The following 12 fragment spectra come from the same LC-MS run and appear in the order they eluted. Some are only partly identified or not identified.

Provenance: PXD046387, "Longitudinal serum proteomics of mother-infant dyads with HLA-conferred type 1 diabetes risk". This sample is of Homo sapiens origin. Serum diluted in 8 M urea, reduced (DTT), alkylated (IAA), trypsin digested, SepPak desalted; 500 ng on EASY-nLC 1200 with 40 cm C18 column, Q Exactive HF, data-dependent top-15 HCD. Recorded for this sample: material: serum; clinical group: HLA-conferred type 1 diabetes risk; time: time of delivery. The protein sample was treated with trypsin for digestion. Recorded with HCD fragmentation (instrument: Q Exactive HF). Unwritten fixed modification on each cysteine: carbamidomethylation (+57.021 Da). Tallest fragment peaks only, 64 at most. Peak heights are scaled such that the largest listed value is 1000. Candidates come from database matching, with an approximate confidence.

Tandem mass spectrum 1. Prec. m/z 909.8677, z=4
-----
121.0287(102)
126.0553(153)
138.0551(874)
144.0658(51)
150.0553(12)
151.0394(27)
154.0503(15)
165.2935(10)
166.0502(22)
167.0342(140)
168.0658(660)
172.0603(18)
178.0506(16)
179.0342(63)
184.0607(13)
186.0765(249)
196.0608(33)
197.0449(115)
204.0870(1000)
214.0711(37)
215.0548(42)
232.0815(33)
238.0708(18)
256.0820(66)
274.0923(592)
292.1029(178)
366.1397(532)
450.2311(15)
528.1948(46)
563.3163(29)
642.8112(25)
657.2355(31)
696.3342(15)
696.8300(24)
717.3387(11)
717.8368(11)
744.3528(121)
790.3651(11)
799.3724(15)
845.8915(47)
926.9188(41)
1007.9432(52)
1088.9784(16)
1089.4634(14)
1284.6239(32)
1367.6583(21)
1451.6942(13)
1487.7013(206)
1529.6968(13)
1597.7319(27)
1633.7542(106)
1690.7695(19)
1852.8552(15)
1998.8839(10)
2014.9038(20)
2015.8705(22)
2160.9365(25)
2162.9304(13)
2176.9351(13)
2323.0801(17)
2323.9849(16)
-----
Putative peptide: YKN(+2350.83)NSDISSTR picked at isotope +1, good
Explained intensity: 80%; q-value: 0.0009; From protein: Immunoglobulin heavy constant mu (IGHM, P01871)
Annotated peaks: 138.06 = HexNAc fragment oxonium | 144.07 = HexNAc fragment oxonium | 168.07 = HexNAc-2H2O oxonium | 186.08 = HexNAc-H2O oxonium | 204.09 = HexNAc oxonium | 274.09 = NeuAc-H2O oxonium | 292.10 = NeuAc oxonium | 366.14 = HexHexNAc oxonium | 450.23 = y4 | 528.19 = Hex2HexNAc oxonium | 563.32 = y5 | 642.81 = Y0 2+ | 657.24 = HexHexNAcNeuAc oxonium | 744.35 = Y1 2+ | 845.89 = Y2 2+ | 926.92 = Y3 2+ | 1007.94 = Y4 2+ | 1088.98 = Y5 2+ | 1284.62 = Y0 | 1487.70 = Y1 | 1633.75 = Y1+Fuc | 1690.77 = Y2 | 1852.86 = Y3 | 2014.90 = Y4 | 2176.94 = Y5

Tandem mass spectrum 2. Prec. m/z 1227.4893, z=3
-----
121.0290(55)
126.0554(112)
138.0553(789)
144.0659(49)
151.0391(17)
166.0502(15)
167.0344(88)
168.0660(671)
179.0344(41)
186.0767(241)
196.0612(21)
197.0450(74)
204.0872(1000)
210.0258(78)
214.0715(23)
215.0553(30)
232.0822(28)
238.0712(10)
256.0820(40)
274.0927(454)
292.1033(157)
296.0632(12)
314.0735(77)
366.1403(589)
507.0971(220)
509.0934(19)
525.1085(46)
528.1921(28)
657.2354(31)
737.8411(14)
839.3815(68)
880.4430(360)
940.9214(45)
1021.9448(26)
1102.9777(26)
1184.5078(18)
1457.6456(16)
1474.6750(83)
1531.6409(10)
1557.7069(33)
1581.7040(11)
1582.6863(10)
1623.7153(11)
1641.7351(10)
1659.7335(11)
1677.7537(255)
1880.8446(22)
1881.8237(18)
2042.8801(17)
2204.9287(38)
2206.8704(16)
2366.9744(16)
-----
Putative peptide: unidentified

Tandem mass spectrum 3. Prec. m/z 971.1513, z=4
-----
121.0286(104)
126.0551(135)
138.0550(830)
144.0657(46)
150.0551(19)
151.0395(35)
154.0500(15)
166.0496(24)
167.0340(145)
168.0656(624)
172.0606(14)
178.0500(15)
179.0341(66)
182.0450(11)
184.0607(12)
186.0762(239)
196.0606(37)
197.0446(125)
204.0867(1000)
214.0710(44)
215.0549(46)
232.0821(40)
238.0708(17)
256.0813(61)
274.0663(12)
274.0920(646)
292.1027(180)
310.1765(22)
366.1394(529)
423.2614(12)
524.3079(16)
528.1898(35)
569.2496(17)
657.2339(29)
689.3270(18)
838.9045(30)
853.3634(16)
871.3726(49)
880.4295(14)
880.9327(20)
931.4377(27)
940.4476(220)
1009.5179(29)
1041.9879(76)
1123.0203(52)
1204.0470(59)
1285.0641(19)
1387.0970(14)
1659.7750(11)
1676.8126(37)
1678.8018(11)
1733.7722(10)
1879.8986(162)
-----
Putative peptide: VTACHSSQPN(+2204.77)ATLYK, good
Explained intensity: 81%; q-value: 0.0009; From protein: Thyroxine-binding globulin (SERPINA7, P05543)
Annotated peaks: 138.06 = HexNAc fragment oxonium | 144.07 = HexNAc fragment oxonium | 168.07 = HexNAc-2H2O oxonium | 186.08 = HexNAc-H2O oxonium | 204.09 = HexNAc oxonium | 274.09 = NeuAc-H2O oxonium | 292.10 = NeuAc oxonium | 310.18 = y2 | 366.14 = HexHexNAc oxonium | 423.26 = y3 | 524.31 = y4 | 528.19 = Hex2HexNAc oxonium | 569.25 = b5 | 657.23 = HexHexNAcNeuAc oxonium | 838.90 = Y0 2+ | 853.36 = b8-H2O | 871.37 = b8 | 940.45 = Y1 2+ | 1041.99 = Y2 2+ | 1123.02 = Y3 2+ | 1204.05 = Y4 2+ | 1285.06 = Y5 2+ | 1676.81 = Y0 | 1879.90 = Y1

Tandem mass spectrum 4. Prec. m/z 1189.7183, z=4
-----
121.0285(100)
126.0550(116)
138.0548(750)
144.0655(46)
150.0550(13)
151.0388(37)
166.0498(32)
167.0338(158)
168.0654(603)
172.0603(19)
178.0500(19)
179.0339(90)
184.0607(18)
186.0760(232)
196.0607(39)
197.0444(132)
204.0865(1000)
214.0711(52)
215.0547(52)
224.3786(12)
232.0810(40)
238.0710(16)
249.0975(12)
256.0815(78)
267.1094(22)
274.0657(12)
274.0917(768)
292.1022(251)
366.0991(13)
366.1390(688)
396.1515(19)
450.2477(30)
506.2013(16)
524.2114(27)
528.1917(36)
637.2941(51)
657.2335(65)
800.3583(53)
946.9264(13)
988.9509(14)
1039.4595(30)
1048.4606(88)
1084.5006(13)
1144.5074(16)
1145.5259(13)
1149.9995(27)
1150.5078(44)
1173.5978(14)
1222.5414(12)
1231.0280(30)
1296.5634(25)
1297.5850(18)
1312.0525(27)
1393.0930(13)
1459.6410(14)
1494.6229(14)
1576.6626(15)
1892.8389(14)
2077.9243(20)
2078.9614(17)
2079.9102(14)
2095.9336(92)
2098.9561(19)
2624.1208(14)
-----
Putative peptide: EHEGAIYPDN(+2861.00)TTDFQR picked at isotope +2, good
Explained intensity: 79%; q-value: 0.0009; From protein: Ceruloplasmin (CP, P00450)
Annotated peaks: 138.05 = HexNAc fragment oxonium | 144.07 = HexNAc fragment oxonium | 168.07 = HexNAc-2H2O oxonium | 186.08 = HexNAc-H2O oxonium | 204.09 = HexNAc oxonium | 249.10 = b2-H2O | 267.11 = b2 | 274.09 = NeuAc-H2O oxonium | 292.10 = NeuAc oxonium | 366.14 = HexHexNAc oxonium | 396.15 = b3 | 450.25 = y3 | 506.20 = b5-H2O | 524.21 = b5 | 528.19 = Hex2HexNAc oxonium | 637.29 = b6 | 657.23 = HexHexNAcNeuAc oxonium | 800.36 = b7 | 946.93 = Y0 2+ | 1048.46 = Y1 2+ | 1150.00 = Y2 2+ | 1150.51 = Y2 2+ M+1 | 1231.03 = Y3 2+ | 1312.05 = Y4 2+ | 1393.09 = Y5 2+ | 1892.84 = Y0 | 2095.93 = Y1

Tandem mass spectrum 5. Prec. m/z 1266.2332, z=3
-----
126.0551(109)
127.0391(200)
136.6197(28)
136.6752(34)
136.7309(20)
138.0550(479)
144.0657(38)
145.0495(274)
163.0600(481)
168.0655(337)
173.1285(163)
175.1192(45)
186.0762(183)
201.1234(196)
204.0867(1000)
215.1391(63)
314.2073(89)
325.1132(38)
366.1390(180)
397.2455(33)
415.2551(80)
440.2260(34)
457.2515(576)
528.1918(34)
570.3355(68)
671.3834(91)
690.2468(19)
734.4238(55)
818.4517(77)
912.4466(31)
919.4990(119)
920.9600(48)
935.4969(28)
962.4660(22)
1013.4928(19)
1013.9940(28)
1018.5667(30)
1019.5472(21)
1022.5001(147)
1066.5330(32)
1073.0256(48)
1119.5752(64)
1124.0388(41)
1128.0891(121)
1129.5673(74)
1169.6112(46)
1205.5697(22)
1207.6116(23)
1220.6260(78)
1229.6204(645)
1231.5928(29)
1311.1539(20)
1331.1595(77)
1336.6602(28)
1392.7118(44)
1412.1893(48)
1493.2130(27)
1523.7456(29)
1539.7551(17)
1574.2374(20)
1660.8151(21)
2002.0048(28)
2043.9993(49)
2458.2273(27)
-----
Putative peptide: TVLTPATNHMGN(+1540.53)VTFTIPANR picked at isotope +1, good
Explained intensity: 70%; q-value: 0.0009; From protein: Complement C3 (C3, P01024)
Annotated peaks: 138.06 = HexNAc fragment oxonium | 144.07 = HexNAc fragment oxonium | 168.07 = HexNAc-2H2O oxonium | 173.13 = a2 | 175.12 = y1 | 186.08 = HexNAc-H2O oxonium | 201.12 = b2 | 204.09 = HexNAc oxonium | 215.14 = internal LT | 314.21 = b3 | 366.14 = HexHexNAc oxonium | 397.25 = b4-H2O | 415.26 = b4 | 440.23 = y4-NH3 | 457.25 = y4 | 528.19 = Hex2HexNAc oxonium | 570.34 = y5 | 671.38 = y6 | 818.45 = y7 | 912.45 = y17-NH3 2+ | 919.50 = y8 | 920.96 = y17 2+ | 935.50 = b9 | 1018.57 = y9 | 1066.53 = b10 | 1128.09 = Y0 2+ | 1229.62 = Y1 2+ | 1331.16 = Y2 2+ | 1336.66 = b13 | 1412.19 = Y3 2+ | 1493.21 = Y4 2+ | 1574.24 = Y5 2+ | 2458.23 = Y1

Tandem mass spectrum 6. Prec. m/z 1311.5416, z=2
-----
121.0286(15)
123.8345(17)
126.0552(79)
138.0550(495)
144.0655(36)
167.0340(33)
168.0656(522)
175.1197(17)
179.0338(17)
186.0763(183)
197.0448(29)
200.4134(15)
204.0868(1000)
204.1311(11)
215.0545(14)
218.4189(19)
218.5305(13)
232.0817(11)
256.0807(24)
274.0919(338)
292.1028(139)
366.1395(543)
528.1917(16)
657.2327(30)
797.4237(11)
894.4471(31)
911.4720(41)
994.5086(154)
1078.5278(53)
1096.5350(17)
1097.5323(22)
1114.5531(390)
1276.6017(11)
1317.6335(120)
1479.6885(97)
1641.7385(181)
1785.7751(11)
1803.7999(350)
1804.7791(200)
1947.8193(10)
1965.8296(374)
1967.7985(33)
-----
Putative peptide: N(+1710.60)GSLFAFR, good
Explained intensity: 79%; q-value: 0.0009; From protein: Vitronectin (VTN, P04004)
Annotated peaks: 138.06 = HexNAc fragment oxonium | 144.07 = HexNAc fragment oxonium | 168.07 = HexNAc-2H2O oxonium | 175.12 = y1 | 186.08 = HexNAc-H2O oxonium | 204.09 = HexNAc oxonium | 274.09 = NeuAc-H2O oxonium | 292.10 = NeuAc oxonium | 366.14 = HexHexNAc oxonium | 528.19 = Hex2HexNAc oxonium | 657.23 = HexHexNAcNeuAc oxonium | 797.42 = y7 | 911.47 = Y0 | 1114.55 = Y1 | 1317.63 = Y2 | 1479.69 = Y3 | 1641.74 = Y4 | 1803.80 = Y5

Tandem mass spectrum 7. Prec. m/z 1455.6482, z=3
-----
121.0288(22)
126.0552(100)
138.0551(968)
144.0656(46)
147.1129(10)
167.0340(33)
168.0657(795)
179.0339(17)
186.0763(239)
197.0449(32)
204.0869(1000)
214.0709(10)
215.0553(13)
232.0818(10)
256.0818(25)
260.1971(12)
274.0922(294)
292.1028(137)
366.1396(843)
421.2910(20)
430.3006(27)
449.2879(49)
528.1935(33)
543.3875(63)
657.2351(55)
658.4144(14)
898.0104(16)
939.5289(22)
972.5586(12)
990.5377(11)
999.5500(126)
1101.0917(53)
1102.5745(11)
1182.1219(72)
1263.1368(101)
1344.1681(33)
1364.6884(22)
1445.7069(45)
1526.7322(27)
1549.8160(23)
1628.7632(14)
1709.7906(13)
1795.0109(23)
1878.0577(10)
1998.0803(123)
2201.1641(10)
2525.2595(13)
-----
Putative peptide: VVLHPN(+2569.90)YSQVDIGLIK, good
Explained intensity: 92%; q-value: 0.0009; From protein: Haptoglobin (HP, P00738)
Annotated peaks: 138.06 = HexNAc fragment oxonium | 144.07 = HexNAc fragment oxonium | 147.11 = y1 | 168.07 = HexNAc-2H2O oxonium | 186.08 = HexNAc-H2O oxonium | 204.09 = HexNAc oxonium | 260.20 = y2 | 274.09 = NeuAc-H2O oxonium | 292.10 = NeuAc oxonium | 366.14 = HexHexNAc oxonium | 421.29 = a4 | 430.30 = y4 | 449.29 = b4 | 528.19 = Hex2HexNAc oxonium | 543.39 = y5 | 657.24 = HexHexNAcNeuAc oxonium | 658.41 = y6 | 898.01 = Y0 2+ | 999.55 = Y1 2+ | 1101.09 = Y2 2+ | 1182.12 = Y3 2+ | 1263.14 = Y4 2+ | 1344.17 = Y5 2+ | 1795.01 = Y0 | 1998.08 = Y1 | 2201.16 = Y2 | 2525.26 = Y4

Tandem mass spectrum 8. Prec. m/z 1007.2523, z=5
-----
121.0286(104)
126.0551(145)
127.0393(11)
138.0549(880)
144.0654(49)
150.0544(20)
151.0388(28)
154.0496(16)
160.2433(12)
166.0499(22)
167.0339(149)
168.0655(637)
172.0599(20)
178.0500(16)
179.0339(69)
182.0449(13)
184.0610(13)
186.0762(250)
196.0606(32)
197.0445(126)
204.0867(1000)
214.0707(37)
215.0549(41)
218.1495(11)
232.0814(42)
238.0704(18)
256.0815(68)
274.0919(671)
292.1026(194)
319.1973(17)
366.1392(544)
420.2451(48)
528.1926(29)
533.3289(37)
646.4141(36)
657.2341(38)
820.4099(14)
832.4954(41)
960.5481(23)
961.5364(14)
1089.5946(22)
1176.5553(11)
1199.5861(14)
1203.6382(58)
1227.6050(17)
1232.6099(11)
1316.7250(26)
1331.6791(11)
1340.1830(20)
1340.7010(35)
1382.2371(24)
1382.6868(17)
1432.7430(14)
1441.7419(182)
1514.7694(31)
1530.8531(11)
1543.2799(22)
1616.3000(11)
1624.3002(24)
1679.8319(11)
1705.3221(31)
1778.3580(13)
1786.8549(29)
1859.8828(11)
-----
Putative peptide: MVSHHN(+2350.83)LTTGATLINEQWLLTTAK picked at isotope +2, good
Explained intensity: 80%; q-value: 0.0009
Annotated peaks: 138.05 = HexNAc fragment oxonium | 144.07 = HexNAc fragment oxonium | 168.07 = HexNAc-2H2O oxonium | 186.08 = HexNAc-H2O oxonium | 204.09 = HexNAc oxonium | 218.15 = y2 | 274.09 = NeuAc-H2O oxonium | 292.10 = NeuAc oxonium | 319.20 = y3 | 366.14 = HexHexNAc oxonium | 420.25 = y4 | 528.19 = Hex2HexNAc oxonium | 533.33 = y5 | 646.41 = y6 | 657.23 = HexHexNAcNeuAc oxonium | 832.50 = y7 | 960.55 = y8 | 1089.59 = y9 | 1203.64 = y10 | 1316.73 = y11 | 1441.74 = Y1 2+ | 1514.77 = Y1+Fuc 2+ | 1530.85 = y13 | 1543.28 = Y2 2+ | 1616.30 = Y2+Fuc 2+ | 1624.30 = Y3 2+ | 1705.32 = Y4 2+

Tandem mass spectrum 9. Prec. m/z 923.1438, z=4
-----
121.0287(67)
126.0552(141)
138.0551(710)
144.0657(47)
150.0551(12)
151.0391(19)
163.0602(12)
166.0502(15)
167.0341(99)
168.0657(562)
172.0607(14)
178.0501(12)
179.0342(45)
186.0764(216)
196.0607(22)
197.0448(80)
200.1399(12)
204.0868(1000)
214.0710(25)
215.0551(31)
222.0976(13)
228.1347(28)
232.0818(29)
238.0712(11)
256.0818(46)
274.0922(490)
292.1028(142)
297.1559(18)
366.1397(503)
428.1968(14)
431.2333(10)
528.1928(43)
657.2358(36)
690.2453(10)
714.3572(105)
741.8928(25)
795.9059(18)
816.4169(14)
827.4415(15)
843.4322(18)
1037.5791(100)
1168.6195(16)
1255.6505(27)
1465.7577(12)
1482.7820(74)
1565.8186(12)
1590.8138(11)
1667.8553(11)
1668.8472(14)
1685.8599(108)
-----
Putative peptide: N(+2204.77)LSMPLLPADFHK picked at isotope +2, good
Explained intensity: 84%; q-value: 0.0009; From protein: Heparin cofactor 2 (SERPIND1, P05546)
Annotated peaks: 138.06 = HexNAc fragment oxonium | 144.07 = HexNAc fragment oxonium | 168.07 = HexNAc-2H2O oxonium | 186.08 = HexNAc-H2O oxonium | 200.14 = a2 | 204.09 = HexNAc oxonium | 228.13 = b2 | 274.09 = NeuAc-H2O oxonium | 292.10 = NeuAc oxonium | 297.16 = b3-H2O | 366.14 = HexHexNAc oxonium | 428.20 = b4-H2O | 528.19 = Hex2HexNAc oxonium | 657.24 = HexHexNAcNeuAc oxonium | 714.36 = y6 | 741.89 = Y0 2+ | 827.44 = y7 | 843.43 = Y1 2+ | 1037.58 = y9 | 1168.62 = y10 | 1255.65 = y11 | 1482.78 = Y0 | 1685.86 = Y1

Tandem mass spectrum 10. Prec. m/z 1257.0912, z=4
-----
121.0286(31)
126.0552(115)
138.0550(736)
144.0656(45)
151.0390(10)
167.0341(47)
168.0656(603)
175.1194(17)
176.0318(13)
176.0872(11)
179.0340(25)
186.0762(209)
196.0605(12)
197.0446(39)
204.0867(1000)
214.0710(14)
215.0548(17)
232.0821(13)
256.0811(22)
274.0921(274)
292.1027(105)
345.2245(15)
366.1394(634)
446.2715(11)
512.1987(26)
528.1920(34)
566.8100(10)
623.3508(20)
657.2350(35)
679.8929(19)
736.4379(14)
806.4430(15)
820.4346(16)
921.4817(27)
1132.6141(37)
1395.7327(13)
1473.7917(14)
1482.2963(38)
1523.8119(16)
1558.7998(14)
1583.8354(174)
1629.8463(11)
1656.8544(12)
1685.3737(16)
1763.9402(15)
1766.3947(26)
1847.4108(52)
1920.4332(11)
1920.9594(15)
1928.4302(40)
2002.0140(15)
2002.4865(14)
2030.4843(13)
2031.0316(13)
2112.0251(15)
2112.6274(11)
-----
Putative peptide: LSLHRPALEDLLLGSEAN(+2059.73)LTCTLTGLR picked at isotope +2, good
Explained intensity: 86%; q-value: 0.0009
Annotated peaks: 138.06 = HexNAc fragment oxonium | 144.07 = HexNAc fragment oxonium | 168.07 = HexNAc-2H2O oxonium | 175.12 = y1 | 186.08 = HexNAc-H2O oxonium | 204.09 = HexNAc oxonium | 274.09 = NeuAc-H2O oxonium | 292.10 = NeuAc oxonium | 345.22 = y3 | 366.14 = HexHexNAc oxonium | 446.27 = y4 | 512.20 = HexHexNAcFuc oxonium | 528.19 = Hex2HexNAc oxonium | 566.81 = b10 2+ | 623.35 = b11 2+ | 657.24 = HexHexNAcNeuAc oxonium | 679.89 = b12 2+ | 736.44 = b13 2+ | 820.43 = y7 | 921.48 = y8 | 1132.61 = b10 | 1482.30 = Y0 2+ | 1583.84 = Y1 2+ | 1685.37 = Y2 2+ | 1766.39 = Y3 2+

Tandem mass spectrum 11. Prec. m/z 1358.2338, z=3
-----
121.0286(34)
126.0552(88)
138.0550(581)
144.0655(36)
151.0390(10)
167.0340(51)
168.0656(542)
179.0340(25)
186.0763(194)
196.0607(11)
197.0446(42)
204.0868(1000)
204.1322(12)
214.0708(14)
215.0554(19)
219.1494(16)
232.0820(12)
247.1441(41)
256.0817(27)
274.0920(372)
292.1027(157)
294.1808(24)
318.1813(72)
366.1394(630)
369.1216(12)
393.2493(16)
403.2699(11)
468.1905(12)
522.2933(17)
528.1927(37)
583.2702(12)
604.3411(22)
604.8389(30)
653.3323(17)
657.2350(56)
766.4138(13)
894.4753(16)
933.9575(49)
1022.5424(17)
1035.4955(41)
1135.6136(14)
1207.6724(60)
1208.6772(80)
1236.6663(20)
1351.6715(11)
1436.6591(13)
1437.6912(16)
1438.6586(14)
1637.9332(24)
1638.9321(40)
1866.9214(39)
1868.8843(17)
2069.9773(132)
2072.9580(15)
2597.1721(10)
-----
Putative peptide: LGACN(+2204.77)DTLQQLMEVFK picked at isotope +1, good
Explained intensity: 84%; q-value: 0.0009; From protein: Antithrombin-III (SERPINC1, P01008)
Annotated peaks: 138.06 = HexNAc fragment oxonium | 144.07 = HexNAc fragment oxonium | 168.07 = HexNAc-2H2O oxonium | 186.08 = HexNAc-H2O oxonium | 204.09 = HexNAc oxonium | 219.15 = internal VF-CO | 247.14 = internal VF | 274.09 = NeuAc-H2O oxonium | 292.10 = NeuAc oxonium | 294.18 = y2 | 366.14 = HexHexNAc oxonium | 393.25 = y3 | 522.29 = y4 | 528.19 = Hex2HexNAc oxonium | 653.33 = y5 | 657.24 = HexHexNAcNeuAc oxonium | 766.41 = y6 | 894.48 = y7 | 933.96 = Y0 2+ | 1022.54 = y8 | 1035.50 = Y1 2+ | 1135.61 = y9 | 1236.67 = y10 | 1866.92 = Y0 | 2069.98 = Y1 | 2597.17 = Y4

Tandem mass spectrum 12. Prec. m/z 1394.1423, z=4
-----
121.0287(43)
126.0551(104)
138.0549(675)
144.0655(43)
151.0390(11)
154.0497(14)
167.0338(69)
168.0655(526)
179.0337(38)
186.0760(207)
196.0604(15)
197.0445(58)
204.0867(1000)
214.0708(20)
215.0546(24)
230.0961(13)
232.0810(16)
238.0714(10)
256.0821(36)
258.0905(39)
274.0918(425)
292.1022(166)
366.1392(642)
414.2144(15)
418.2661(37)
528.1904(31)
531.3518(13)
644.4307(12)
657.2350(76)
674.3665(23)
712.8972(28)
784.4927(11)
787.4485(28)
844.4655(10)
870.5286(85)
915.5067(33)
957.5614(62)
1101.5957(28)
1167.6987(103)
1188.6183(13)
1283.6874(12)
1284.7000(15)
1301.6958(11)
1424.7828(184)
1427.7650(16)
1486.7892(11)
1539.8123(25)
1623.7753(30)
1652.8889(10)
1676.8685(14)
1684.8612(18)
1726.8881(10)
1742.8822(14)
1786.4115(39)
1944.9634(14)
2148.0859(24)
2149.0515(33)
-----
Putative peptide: LYHFLLGAWSLN(+2204.77)ATELDPCPLSPELLGLTK, good
Explained intensity: 88%; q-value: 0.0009; From protein: N-acetylmuramoyl-L-alanine amidase (PGLYRP2, Q96PD5)
Annotated peaks: 138.05 = HexNAc fragment oxonium | 144.07 = HexNAc fragment oxonium | 168.07 = HexNAc-2H2O oxonium | 186.08 = HexNAc-H2O oxonium | 204.09 = HexNAc oxonium | 230.10 = internal PC-CO | 258.09 = internal PC | 274.09 = NeuAc-H2O oxonium | 292.10 = NeuAc oxonium | 366.14 = HexHexNAc oxonium | 414.21 = b3 | 418.27 = y4 | 528.19 = Hex2HexNAc oxonium | 531.35 = y5 | 644.43 = y6 | 657.24 = HexHexNAcNeuAc oxonium | 674.37 = b5 | 712.90 = y13 2+ | 787.45 = b6 | 844.47 = b7 | 870.53 = y8 | 915.51 = b8 | 957.56 = y9 | 1101.60 = b9 | 1167.70 = y11 | 1188.62 = b10 | 1283.69 = b11-H2O | 1284.70 = b11-H2O M+1 | 1301.70 = b11 | 1424.78 = y13 | 1486.79 = b13 | 1539.81 = y14 | 1652.89 = y15 | 1684.86 = Y0 2+ | 1786.41 = Y1 2+ | 1944.96 = b17